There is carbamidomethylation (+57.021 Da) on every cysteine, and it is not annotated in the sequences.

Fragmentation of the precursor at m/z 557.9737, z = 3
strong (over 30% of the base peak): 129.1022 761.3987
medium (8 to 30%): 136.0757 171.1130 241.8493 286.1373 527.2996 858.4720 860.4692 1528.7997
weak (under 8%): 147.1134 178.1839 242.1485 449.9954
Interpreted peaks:
147.1134  y1
527.2996  y4
761.3987  y6
860.4692  y7
171.1130  b2
286.1373  b3
129.1022  y1-H2O
136.0757  imm Y
Call: LGDIQSVVVYADKHK
Match confidence: 0.90
Next best: n/a
Elemental formula: C75H122N20O23; Mass error: +0.1 ppm; Intensity explained: 78%; Backbone bonds with an ion: 6 of 14; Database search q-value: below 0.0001; Protein: Putative inosine-5'-monophosphate dehydrogenase (NVIE_023640, A0A060HJ75)

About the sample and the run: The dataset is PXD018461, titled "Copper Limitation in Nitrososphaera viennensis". The sample originates from Nitrososphaera viennensis EN76. The sample: strain: EN76; material: cells; treatment: copper limitation (TETA chelator); time: 13 days; extract: TRIzol protein extract. The protease here was trypsin. Data acquired on Q Exactive Plus. Where isotope peaks gave a fragment's charge, it was converted to its singly charged m/z.